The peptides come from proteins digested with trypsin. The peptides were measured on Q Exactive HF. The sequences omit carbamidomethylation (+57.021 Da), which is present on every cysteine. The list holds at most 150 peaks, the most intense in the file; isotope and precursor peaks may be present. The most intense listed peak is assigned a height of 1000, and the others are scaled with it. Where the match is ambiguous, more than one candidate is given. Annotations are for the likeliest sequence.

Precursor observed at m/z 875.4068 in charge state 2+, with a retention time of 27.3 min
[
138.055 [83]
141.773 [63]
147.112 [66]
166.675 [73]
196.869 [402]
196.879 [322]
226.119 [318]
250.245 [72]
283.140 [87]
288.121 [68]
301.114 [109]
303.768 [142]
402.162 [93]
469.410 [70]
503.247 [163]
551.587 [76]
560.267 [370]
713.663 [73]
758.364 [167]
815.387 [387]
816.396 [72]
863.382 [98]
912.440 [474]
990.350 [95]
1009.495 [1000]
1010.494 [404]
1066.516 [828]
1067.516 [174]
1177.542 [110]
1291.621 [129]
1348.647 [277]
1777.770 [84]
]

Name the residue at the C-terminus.
Lysine, K.

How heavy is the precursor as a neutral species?
The value is 1748.799 Da, the product of (m/z − 1.00728) and 2.

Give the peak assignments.
y1 +K	147.11
y5	503.25
y6 +G	560.27
y8 +PT	758.36
y9 +G	815.39
y10 +P	912.44
y11 +P	1009.50
y12 +G	1066.52
y14 +PQ	1291.62
y15 +G	1348.65
b3 +NGE	301.11
b4 +T	402.16
y13-NH3	1177.54
int(PQ)	226.12
int(GPQ)	283.14
int(GET)	288.12
y9 iso1	816.40
y11 iso1	1010.49
y12 iso1	1067.52

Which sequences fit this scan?
NGETGPQGPPGPTGPSGDK, 0.99